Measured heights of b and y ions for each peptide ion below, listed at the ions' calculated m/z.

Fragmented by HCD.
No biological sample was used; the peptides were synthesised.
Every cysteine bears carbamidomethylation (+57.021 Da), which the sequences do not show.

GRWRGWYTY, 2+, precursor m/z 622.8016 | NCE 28
182.081 66 y1
214.130 26 b2
278.659 15 b4^2
283.129 100 y2
307.169 5 b5^2
400.209 16 b3
446.192 11 y3
481.741 33 b7^2
532.265 68 b8^2
556.310 16 b4
594.291 6 y8^2
845.394 5 y6
962.474 3 b7
1031.473 41 y7

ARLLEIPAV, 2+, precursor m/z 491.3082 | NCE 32
118.086 10 y1
189.123 4 y2
228.146 1 b2
286.176 50 y3
292.182 2 b5^2
341.230 1 b3
348.724 2 b6^2
397.250 3 b7^2
399.260 1 y4
454.314 4 b4
583.356 90 b5
696.440 100 b6
793.493 1 b7
864.530 20 b8

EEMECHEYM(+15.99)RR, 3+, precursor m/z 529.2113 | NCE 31
175.119 7 y1
259.092 12 b2
321.163 7 y4^2
331.220 1 y2
385.684 11 y5^2
390.133 1 b3
454.214 24 y6^2
534.229 61 y7^2
598.750 75 y8^2
641.319 1 y4
664.271 100 y9^2
706.257 3 b10^2
728.792 15 y10^2

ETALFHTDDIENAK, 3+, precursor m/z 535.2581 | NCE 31
147.113 14 y1
218.150 6 y2
231.098 5 b2
287.663 2 y5^2
332.193 12 y3
345.177 1 y6^2
453.214 2 y8^2
461.235 55 y4
521.744 75 y9^2
574.320 13 y5
595.278 100 y10^2
651.820 49 y11^2
687.338 59 y12^2
689.346 12 y6
729.331 4 b13^2
737.862 8 y13^2
804.373 11 y7
905.421 42 y8
1042.480 11 y9

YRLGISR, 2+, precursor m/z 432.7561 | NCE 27
175.119 2 y1
262.151 1 y2
320.172 1 b2
351.224 1 y6^2
432.257 3 y4
433.256 100 b3
490.277 1 b4
545.341 5 y5
603.361 2 b5
690.393 2 b6

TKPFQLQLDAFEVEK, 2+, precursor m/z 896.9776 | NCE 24
147.113 4 y1
230.150 20 b2
276.155 7 y2
327.203 1 b3
375.224 6 y3
474.271 1 b4
504.266 3 y4
602.330 2 b5
651.335 4 y5
660.346 2 y11^2
709.869 3 b12^2
715.414 4 b6
722.372 7 y6
733.880 1 y12^2
759.404 1 b13^2
782.406 100 y13^2
823.925 3 b14^2
837.399 7 y7
843.472 2 b7
846.454 4 y14^2
950.483 7 y8
956.556 2 b8
1071.583 4 b9
1078.542 10 y9
1142.620 1 b10
1191.626 9 y10
1289.689 3 b11
1319.684 5 y11
1418.731 4 b12
1466.753 2 y12
1517.800 4 b13
1563.805 25 y13
1646.842 2 b14

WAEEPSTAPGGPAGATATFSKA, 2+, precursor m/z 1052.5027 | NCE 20
218.150 4 y2
258.124 8 b2
305.182 8 y3
387.166 9 b3
452.250 6 y4
516.209 32 b4
553.298 8 y5
613.262 1 b5
616.817 1 y14^2
624.335 5 y6
700.294 3 b6
725.383 7 y7
794.902 47 y18^2
796.420 2 y8
801.341 11 b7
853.441 5 y9
859.423 10 y19^2
872.378 70 b8
923.945 9 y20^2
959.463 2 y21^2
969.431 1 b9
1007.979 1 b21^2
1021.531 7 y11
1026.453 3 b10
1078.553 4 y12
1083.474 4 b11
1135.574 2 y13
1232.627 100 y14
1251.564 2 b13
1303.664 15 y15
1308.585 1 b14
1379.623 4 b15
1404.712 4 y16
1480.670 2 b16
1491.744 2 y17
1551.707 3 b17
1588.797 29 y18
1652.755 2 b18
1717.839 1 y19
1799.823 2 b19
1886.856 1 b20

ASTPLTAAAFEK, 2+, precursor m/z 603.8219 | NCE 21
147.113 1 y1
159.076 2 b2
260.124 3 b3
276.155 1 y2
423.224 2 y3
425.737 1 y8^2
470.261 2 b5
474.263 100 y9^2
494.261 3 y4
524.787 45 y10^2
565.298 5 y5
568.303 1 y11^2
571.309 1 b6
636.335 7 y6
642.346 1 b7
713.383 1 b8
737.383 15 y7
784.420 1 b9
850.467 6 y8
947.520 57 y9
1048.567 4 y10
1060.531 1 b11
1135.599 1 y11